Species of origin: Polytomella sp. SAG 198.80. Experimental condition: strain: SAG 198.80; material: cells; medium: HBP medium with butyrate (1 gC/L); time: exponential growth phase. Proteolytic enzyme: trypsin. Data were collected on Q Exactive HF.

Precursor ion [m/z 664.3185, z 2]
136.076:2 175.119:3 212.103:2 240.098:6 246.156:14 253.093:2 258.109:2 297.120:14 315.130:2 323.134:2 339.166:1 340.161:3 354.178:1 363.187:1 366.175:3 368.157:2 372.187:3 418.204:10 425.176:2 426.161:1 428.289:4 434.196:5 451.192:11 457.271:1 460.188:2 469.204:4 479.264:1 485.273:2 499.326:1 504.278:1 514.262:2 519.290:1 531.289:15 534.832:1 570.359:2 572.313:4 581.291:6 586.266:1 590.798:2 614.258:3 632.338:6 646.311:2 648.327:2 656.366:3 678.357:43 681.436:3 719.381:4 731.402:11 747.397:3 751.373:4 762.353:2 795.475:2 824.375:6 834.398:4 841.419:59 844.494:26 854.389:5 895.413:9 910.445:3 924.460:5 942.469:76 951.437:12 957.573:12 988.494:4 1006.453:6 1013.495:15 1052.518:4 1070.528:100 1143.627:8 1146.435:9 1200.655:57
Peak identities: {"y10": 1070.528, "y8": 942.469, "y7": 841.419, "y6": 678.357, "y5": 531.289, "y2": 246.156, "b3-18": 297.120, "y4": 418.204, "b2-18": 240.098, "y8-18": 924.460, "b5-18": 469.204, "y10-18": 1052.518, "y1": 175.119, "b4-18": 368.157, "immonium Y": 136.076, "b3": 315.130, "y5-17": 514.262, "b2": 258.109}
Peptide candidates: {"EQGATYFLGDAR": 0.99}
Modifications: none | Theoretical neutral mass: 1326.6204 Da | Intensity explained: 56% | Measured neutral mass: 1326.622 Da | Stretches of unproven order: E1-Q2, G9-D10